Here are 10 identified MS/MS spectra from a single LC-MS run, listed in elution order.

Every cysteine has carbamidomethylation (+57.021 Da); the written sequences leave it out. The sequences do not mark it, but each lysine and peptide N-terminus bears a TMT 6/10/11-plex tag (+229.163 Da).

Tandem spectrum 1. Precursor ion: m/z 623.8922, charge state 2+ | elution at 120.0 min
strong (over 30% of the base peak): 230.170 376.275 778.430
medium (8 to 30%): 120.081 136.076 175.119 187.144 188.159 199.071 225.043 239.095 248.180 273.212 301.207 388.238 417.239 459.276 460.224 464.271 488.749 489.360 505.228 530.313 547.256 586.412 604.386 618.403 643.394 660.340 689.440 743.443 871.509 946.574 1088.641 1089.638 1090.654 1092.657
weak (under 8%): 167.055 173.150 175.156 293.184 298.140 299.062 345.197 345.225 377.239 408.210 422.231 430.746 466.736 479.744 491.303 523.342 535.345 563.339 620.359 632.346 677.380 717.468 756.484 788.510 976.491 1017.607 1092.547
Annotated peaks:
* 230.170 = whole tag
* 376.275 = y1
* 530.313 = b4
* 301.207 = b1
* 643.394 = b5
* 459.276 = b3
* 871.509 = b7
* 273.212 = a1
* 388.238 = b2
* 604.386 = y3
* 946.574 = y7
* 491.303 = y2
* 788.510 = y5
* 756.484 = b6
* 717.468 = y4
Peptide candidates:
1. ASAALLDK	high
Mods: only the fixed ones
Error: +0.0 ppm
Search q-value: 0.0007

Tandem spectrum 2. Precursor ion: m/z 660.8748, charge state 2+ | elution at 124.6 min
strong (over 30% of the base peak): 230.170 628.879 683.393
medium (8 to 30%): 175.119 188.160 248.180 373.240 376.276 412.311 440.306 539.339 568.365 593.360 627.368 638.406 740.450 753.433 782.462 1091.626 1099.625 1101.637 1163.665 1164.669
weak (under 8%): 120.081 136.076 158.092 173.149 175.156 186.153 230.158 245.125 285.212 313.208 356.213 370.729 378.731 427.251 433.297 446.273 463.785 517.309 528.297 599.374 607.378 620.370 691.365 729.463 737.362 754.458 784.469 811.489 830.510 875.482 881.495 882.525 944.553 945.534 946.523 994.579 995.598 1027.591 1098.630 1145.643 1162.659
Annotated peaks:
* 628.879 = precursor-CH4SO++
* 230.170 = whole tag
* 175.119 = y1
* 627.368 = b4-CH4SO
* 740.450 = b5-CH4SO
* 882.525 = b7-CH4SO
* 811.489 = b6-CH4SO
* 528.297 = b3-CH4SO
* 944.553 = y9
* 946.523 = b7
* 729.463 = y7
* 158.092 = y1-NH3
* 427.251 = b2-CH4SO
* 245.125 = y2-NH3
* 691.365 = b4
* 875.482 = b6
* 830.510 = y8
* 446.273 = y4
* 517.309 = y5
Peptide candidates:
1. M[Oxidation]NTVIAALSR	fairly high
Mods: oxidation on M1
Error: -6.3 ppm
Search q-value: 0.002

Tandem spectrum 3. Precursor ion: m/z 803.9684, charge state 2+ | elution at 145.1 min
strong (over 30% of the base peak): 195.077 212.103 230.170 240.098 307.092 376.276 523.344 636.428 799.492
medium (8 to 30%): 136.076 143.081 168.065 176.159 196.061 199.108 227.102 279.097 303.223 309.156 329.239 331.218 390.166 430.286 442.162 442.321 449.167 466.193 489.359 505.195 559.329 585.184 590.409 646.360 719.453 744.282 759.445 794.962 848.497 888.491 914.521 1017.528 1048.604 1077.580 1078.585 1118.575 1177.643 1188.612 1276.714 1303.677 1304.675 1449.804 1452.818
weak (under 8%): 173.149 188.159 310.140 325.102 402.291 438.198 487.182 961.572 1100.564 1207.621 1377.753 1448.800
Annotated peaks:
* 230.170 = whole tag
* 376.276 = y1
* 331.218 = b1
* 559.329 = b3
* 1017.528 = b7
* 646.360 = b4
* 430.286 = b2
* 590.409 = y3
* 489.359 = y2
* 888.491 = b6
* 719.453 = y4
* 1048.604 = y7
* 759.445 = b5
* 794.962 = precursor-H2O++
* 1177.643 = y8
* 848.497 = y5
* 303.223 = a1
* 1276.714 = y9
* 1118.575 = b8
* 402.291 = a2
* 1100.564 = b8-H2O
* 961.572 = y6
Peptide candidates:
1. TVESLEETLK	high
Mods: only the fixed ones
Error: -0.5 ppm
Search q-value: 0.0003

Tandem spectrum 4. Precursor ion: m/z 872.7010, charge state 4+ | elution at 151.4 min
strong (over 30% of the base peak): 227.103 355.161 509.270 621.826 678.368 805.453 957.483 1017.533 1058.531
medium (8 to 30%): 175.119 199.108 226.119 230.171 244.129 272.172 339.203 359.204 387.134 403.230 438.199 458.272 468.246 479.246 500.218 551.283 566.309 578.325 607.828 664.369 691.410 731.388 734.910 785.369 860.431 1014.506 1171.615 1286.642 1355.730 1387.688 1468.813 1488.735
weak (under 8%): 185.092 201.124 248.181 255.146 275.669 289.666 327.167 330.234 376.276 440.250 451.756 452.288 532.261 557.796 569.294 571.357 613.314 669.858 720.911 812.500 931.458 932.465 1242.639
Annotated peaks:
* 957.483 = y8
* 355.161 = int PEQ
* 1017.533 = b7-CH4SO
* 805.453 = b5-CH4SO
* 1058.531 = y9
* 731.388 = y6
* 359.204 = y3
* 339.203 = int PQL
* 578.325 = b3-CH4SO
* 1468.813 = b11-CH4SO
* 468.246 = int IPEQ
* 664.369 = int PDPQLI
* 1171.615 = y10
* 691.410 = b4-CH4SO
* 387.134 = int PEC
* 272.172 = y2
* 551.283 = int PDPQL
* 175.119 = y1
* 230.171 = whole tag
* 1387.688 = y12
* 458.272 = y4
* 860.431 = y7
* 479.246 = y8++
* 1286.642 = y11
* 1488.735 = y13
* 1355.730 = b10-CH4SO
* 438.199 = int PDPQ
* 500.218 = int PECL
* 255.146 = y2-NH3
* 571.357 = y5
* 452.288 = int PQLI
* 569.294 = int PEQIT
* 1242.639 = b9-CH4SO
* 532.261 = b7-H2O++
Peptide candidates:
1. M[Oxidation]QHLNPDPQLIPEQITTDITPECLVSPR	fairly high
Mods: oxidation on M1
Error: +1.7 ppm
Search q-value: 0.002

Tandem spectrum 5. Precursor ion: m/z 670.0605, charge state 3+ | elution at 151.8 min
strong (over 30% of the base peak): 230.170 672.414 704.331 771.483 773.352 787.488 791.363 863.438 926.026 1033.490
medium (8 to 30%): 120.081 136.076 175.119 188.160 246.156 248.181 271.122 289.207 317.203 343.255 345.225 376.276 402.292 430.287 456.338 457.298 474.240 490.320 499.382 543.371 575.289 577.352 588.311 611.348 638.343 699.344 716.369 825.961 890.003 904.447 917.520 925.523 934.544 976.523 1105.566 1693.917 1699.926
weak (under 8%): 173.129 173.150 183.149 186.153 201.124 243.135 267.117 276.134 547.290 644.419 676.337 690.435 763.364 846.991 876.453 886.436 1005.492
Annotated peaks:
* 230.170 = whole tag
* 672.414 = b4
* 787.488 = y5
* 771.483 = b5
* 430.287 = b2
* 577.352 = y3
* 317.203 = b1
* 376.276 = y1
* 543.371 = b3
* 136.076 = Y immonium
* 934.544 = b6
* 611.348 = b8++
* 402.292 = a2
* 289.207 = a1
* 490.320 = y2
* 690.435 = y4
* 644.419 = a4
Peptide candidates:
1. SLIEVYMRPLSNK	high
Mods: only the fixed ones
Error: +0.2 ppm
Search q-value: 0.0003
Apparently also in the isolation window: EDTESLEIFQNEVAR (3+, m/z 670.34): y1 175.119, y2 246.156, y3 345.225, b2 474.240, b3 575.289, y5 588.311, b4 704.331, y6 716.369, b5 791.363, y7 863.438, b6 904.447, y8 976.523, b7 1033.490, y9 1105.566

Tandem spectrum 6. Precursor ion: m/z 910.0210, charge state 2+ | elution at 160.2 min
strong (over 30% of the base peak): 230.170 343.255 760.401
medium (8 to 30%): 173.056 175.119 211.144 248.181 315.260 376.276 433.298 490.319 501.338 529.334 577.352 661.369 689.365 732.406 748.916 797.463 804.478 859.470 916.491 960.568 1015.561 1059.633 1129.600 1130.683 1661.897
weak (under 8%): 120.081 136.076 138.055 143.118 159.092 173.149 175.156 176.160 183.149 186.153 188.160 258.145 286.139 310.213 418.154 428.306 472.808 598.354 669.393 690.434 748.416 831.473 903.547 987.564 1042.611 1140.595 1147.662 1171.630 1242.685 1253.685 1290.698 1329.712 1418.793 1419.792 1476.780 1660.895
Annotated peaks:
* 230.170 = whole tag
* 343.255 = b1
* 760.401 = b4
* 960.568 = y8
* 577.352 = y4
* 689.365 = b3
* 315.260 = a1
* 804.478 = y6
* 859.470 = b5
* 376.276 = y1
* 916.491 = b6
* 490.319 = y3
* 529.334 = b2
* 661.369 = a3
* 1059.633 = y9
* 1129.600 = b8
* 1015.561 = b7
* 732.406 = a4
* 1130.683 = y10
* 433.298 = y2
* 501.338 = a2
* 690.434 = y5
* 1290.698 = y11
* 1476.780 = y12
* 831.473 = a5
* 903.547 = y7
* 1242.685 = b9
* 987.564 = a7
* 258.145 = int LSG
* 159.092 = W immonium
* 1329.712 = b10
* 418.154 = int WCA
* 1042.611 = y9-NH3
Peptide candidates:
1. LWCAVGVNLSGGK	high
Mods: only the fixed ones
Error: +2.6 ppm
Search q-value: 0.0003

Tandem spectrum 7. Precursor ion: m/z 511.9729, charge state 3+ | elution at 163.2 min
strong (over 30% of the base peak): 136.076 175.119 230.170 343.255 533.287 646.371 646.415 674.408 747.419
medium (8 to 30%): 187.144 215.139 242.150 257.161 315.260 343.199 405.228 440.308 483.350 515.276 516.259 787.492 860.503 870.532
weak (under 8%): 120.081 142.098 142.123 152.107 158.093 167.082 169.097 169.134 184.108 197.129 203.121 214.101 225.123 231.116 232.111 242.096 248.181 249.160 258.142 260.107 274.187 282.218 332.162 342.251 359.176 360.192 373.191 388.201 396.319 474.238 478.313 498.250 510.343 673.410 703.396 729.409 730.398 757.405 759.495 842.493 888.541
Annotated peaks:
* 343.255 = b1
* 674.408 = b4
* 136.076 = Y immonium
* 533.287 = y4
* 747.419 = y6
* 230.170 = whole tag
* 646.371 = y5
* 175.119 = y1
* 646.415 = a4
* 315.260 = a1
* 187.144 = int LT-CO
* 483.350 = a3
* 405.228 = y3
* 440.308 = b2
* 787.492 = b5
* 257.161 = y2-NH3
* 516.259 = y4-NH3
* 870.532 = b6-H2O
* 860.503 = y7
* 515.276 = y4-H2O
* 343.199 = int TIQ
* 215.139 = int LT
* 242.150 = int IQ
* 158.093 = y1-NH3
* 274.187 = y2
* 203.121 = int MV-CO
* 388.201 = y3-NH3
* 197.129 = int LT-H2O
* 260.107 = int QM
* 332.162 = int PAY
* 169.097 = int PA
* 888.541 = b6
* 232.111 = int QM-CO
* 842.493 = y7-H2O
* 359.176 = int QMV
* 231.116 = int MV
* 373.191 = int IQM
* 730.398 = y6-NH3
* 759.495 = a5
* 474.238 = int TIQM
* 729.409 = y6-H2O
Peptide candidates:
1. LPAYLTIQMVR	high
Mods: only the fixed ones
Error: +1.1 ppm
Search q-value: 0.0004

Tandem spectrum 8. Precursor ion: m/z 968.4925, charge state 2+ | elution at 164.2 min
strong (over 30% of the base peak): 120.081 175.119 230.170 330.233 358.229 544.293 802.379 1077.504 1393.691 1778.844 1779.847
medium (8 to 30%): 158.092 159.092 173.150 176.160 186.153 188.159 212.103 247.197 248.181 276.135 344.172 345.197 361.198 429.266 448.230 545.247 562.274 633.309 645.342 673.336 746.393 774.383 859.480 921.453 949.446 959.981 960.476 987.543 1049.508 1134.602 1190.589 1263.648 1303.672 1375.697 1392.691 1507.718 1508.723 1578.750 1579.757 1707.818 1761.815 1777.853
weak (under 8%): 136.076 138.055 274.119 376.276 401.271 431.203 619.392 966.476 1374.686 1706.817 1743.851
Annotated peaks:
* 230.170 = whole tag
* 544.293 = b3
* 358.229 = b1
* 802.379 = b5
* 1077.504 = b7
* 175.119 = y1
* 330.233 = a1
* 120.081 = F immonium
* 1579.757 = y13 isotope
* 673.336 = b4
* 1392.691 = y11
* 949.446 = b6
* 429.266 = b2
* 159.092 = W immonium
* 1190.589 = b8
* 1578.750 = y13
* 1263.648 = y10
* 960.476 = precursor-NH3++ isotope
* 361.198 = y2
* 276.135 = int FQ
* 1134.602 = y9
* 344.172 = y2-NH3
* 633.309 = y5
* 746.393 = y6
* 545.247 = y4-NH3
* 1508.723 = y12 isotope
* 158.092 = y1-NH3
* 562.274 = y4
* 774.383 = a5
* 859.480 = y7
* 987.543 = y8
* 1303.672 = b9
* 448.230 = y3
* 1507.718 = y12
* 921.453 = a6
* 959.981 = precursor-NH3++
* 1049.508 = a7
* 645.342 = a4
* 431.203 = y3-NH3
* 1743.851 = b13-H2O
* 274.119 = int SW
* 401.271 = a2
Peptide candidates:
1. QADEEFQILANSWR	high
Mods: only the fixed ones
Error: +0.8 ppm
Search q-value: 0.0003

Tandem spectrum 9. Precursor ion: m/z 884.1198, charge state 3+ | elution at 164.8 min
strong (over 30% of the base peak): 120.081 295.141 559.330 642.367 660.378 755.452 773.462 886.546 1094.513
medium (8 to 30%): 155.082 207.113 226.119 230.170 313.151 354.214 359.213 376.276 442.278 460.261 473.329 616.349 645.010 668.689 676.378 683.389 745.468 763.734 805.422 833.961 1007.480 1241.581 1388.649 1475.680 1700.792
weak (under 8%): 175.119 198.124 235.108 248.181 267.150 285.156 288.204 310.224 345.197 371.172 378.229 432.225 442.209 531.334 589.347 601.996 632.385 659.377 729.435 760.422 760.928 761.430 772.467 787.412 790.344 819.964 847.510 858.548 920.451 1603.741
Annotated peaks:
* 660.378 = b4
* 773.462 = b5
* 886.546 = b6
* 642.367 = b4-H2O
* 1094.513 = y10-CH4SO
* 120.081 = F immonium
* 755.452 = b5-H2O
* 559.330 = b3
* 155.082 = int PG
* 226.119 = int PGA
* 1241.581 = y11-CH4SO
* 805.422 = y7-CH4SO
* 230.170 = whole tag
* 676.378 = y6-CH4SO
* 1007.480 = y9-CH4SO
* 460.261 = b2
* 313.151 = int PGAS
* 745.468 = a5
* 1700.792 = y16-CH4SO
* 442.278 = y4-CH4SO
* 359.213 = b1
* 207.113 = int SF-CO
* 1475.680 = y13-CH4SO
* 1388.649 = y12-CH4SO
* 235.108 = int SF
* 175.119 = y1
* 632.385 = a4
* 920.451 = y8-CH4SO
* 531.334 = a3
* 589.347 = y5-CH4SO
* 288.204 = y2
* 1603.741 = y15-CH4SO
* 858.548 = a6
Peptide candidates:
1. ETVTILPGASFFSSDESFAM[Oxidation]IR	fairly high
Mods: oxidation on M20
Error: +6.7 ppm
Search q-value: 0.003

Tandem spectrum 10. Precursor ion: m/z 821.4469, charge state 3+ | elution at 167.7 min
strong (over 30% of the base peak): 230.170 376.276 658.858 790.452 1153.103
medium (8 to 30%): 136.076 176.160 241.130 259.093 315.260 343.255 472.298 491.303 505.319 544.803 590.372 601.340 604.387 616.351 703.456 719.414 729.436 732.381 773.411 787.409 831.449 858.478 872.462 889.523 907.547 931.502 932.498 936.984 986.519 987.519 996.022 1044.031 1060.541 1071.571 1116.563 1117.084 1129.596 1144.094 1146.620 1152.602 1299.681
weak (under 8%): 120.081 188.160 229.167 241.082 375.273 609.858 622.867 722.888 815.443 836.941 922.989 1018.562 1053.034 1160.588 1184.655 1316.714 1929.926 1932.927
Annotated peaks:
* 230.170 = whole tag
* 376.276 = y1
* 658.858 = b9++
* 790.452 = y5
* 732.381 = b4
* 1044.031 = b16++
* 831.449 = b5
* 601.340 = b3
* 936.984 = b14++
* 787.409 = b11++
* 1146.620 = y8
* 491.303 = y2
* 590.372 = y3
* 472.298 = b2
* 315.260 = a1
* 889.523 = y6
* 343.255 = b1
* 719.414 = y4
* 1071.571 = b7-NH3
* 872.462 = b13++
* 544.803 = b7++
* 259.093 = int EE
* 1060.541 = y16++
* 932.498 = b6
* 931.502 = y14++
* 986.519 = b15++
* 1129.596 = y8-NH3
* 996.022 = y15++
* 1299.681 = b9-NH3
* 836.941 = b12++
* 1018.562 = y7
* 1184.655 = b8-NH3
* 1316.714 = b9
* 815.443 = precursor-H2O+++
* 722.888 = b10++
* 922.989 = y14-NH3++
* 241.082 = int EE-H2O
Peptide candidates:
1. LEEMVTRLDQEVAEVDK	high
Mods: only the fixed ones
Error: +2.0 ppm
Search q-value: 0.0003
Apparently also in the isolation window: SLADIEEEYNYGFVVEK (3+, m/z 821.76): y2 505.319, y3 604.387, b4 616.351, y4 703.456, b5 729.436, b6 858.478, y6 907.547, b7 987.519, b8 1116.563

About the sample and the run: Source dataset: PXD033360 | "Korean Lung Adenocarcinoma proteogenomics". Sampled organism(s): Homo sapiens. Sample details: material: lung tissue; clinical group: never-smoker lung adenocarcinoma without EGFR or ALK alteration; extract: tryptic peptides, high-pH reversed-phase fraction, global proteome; fraction: 6. The sample was digested using trypsin. Spectra from Q Exactive, fragmentation method HCD.